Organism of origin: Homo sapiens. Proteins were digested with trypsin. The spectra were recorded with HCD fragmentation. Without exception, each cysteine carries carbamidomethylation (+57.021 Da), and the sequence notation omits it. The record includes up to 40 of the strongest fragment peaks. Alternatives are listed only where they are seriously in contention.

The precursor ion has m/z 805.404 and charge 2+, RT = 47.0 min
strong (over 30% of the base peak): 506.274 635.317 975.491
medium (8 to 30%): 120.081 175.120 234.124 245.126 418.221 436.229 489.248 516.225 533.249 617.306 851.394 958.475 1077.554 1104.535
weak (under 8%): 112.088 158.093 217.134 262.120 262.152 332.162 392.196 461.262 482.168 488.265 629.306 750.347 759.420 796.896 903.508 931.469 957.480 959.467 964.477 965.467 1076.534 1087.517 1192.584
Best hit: NFRDLLTDEPFSR - very high
Mods: none | Calculated monoisotopic mass: 1608.7896 Da | Intensity explained: 92% | Bond coverage: 10 of 12 | Taxon: Homo sapiens | Precursor neutral mass: 1608.793 Da | Residues the ladder does not order: N1-F2, P10-F11
What each peak is:
112.088  immonium R-17
120.081  immonium F
158.093  y1-17
175.120  y1
234.124  a2
245.126  y2-17
262.120  b2
262.152  y2
332.162  internal PFS
392.196  y3-17
418.221  b3
488.265  y4-18
489.248  y4-17
506.274  y4
516.225  b4-17
533.249  b4
617.306  y5-18
629.306  b5-17
635.317  y5
750.347  y6
759.420  b6
796.896  p-17(2+)
851.394  y7
957.480  b8-18
964.477  y8
975.491  b8
1076.534  a9
1077.554  y9
1087.517  b9-17
1104.535  b9
1192.584  y10